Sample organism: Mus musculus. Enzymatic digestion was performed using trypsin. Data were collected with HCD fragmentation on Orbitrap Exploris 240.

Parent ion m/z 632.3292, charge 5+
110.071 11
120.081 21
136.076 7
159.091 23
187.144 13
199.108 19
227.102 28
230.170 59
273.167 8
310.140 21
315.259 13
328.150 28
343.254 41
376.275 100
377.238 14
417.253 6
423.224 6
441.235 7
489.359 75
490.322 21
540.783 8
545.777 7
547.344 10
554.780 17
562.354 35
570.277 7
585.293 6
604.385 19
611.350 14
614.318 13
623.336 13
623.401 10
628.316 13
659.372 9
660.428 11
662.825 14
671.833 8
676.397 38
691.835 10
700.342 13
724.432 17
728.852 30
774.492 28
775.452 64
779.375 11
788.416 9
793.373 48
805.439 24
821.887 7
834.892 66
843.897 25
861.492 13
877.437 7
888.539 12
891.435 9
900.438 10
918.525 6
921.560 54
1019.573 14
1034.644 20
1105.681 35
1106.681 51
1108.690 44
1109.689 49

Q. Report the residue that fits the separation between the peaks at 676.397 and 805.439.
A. The step is 129.042; glutamate (E) has residue mass 129.043 and matches it.

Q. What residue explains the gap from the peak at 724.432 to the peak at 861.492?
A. A residue mass of 137.059, that of histidine (H), matches the observed gap of 137.060.

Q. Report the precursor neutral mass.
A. That works out to 3156.610 Da: (m/z − 1.00728) × 5.

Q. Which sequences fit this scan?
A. [TMT6plex]-FPHLHSC[Carbamidomethyl]FSGGETLLPETLENWK[TMT6plex]
Conf.: 99%
Not ruled out: none

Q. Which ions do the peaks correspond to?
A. imm(H) = 110.071; imm(F) = 120.081; imm(W) = 159.091; PE-CO internal = 199.108; PE internal = 227.102; whole tag = 230.170; y2-NH3^2 = 273.167; PET-H2O internal = 310.140; PET internal = 328.150; y1 = 376.275; b1 = 377.238; LPET internal = 441.235; b7-H2O^2 = 545.777; b7^2 = 554.780; y2 = 562.354; PETLE internal = 570.277; b3 = 611.350; y8^2 = 623.336; b8^2 = 628.316; y3-NH3 = 659.372; b9-H2O^2 = 662.825; b9^2 = 671.833; y3 = 676.397; b10^2 = 700.342; b4 = 724.432; b11^2 = 728.852; y4-NH3 = 788.416; b12^2 = 793.373; y4 = 805.439; b13-H2O^2 = 834.892; b13^2 = 843.897; b5 = 861.492; b14-H2O^2 = 891.435; b14^2 = 900.438; y5 = 918.525; y6 = 1019.573
Apparently also in the isolation window: [TMT6plex]-LFGLDIK[TMT6plex] (2+), giving y2 = 489.359; b2 = 490.322; b3 = 547.344; y3 = 604.385; b4 = 660.428; y5 = 774.492; b5 = 775.452; b6 = 888.539; y6 = 921.560